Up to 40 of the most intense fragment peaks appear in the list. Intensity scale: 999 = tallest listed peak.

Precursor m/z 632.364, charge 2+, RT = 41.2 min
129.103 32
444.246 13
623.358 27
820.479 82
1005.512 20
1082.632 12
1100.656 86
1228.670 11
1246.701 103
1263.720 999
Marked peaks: {"820.48": "y7", "444.25": "b4", "1082.63": "b10", "1005.51": "y9-NH3", "623.36": "parent-H2O++", "1263.72": "parent"}
Sequences that fit:
1. KLSDGRLRVGY, probability 60%
2. other, probability 40%

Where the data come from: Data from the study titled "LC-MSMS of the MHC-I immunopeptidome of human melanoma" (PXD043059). The origin of the sample is Homo sapiens. Sample details: extract: MHC class I immunoprecipitated peptides. Measurement was carried out with no protease digestion. Which instrument? orbitrap.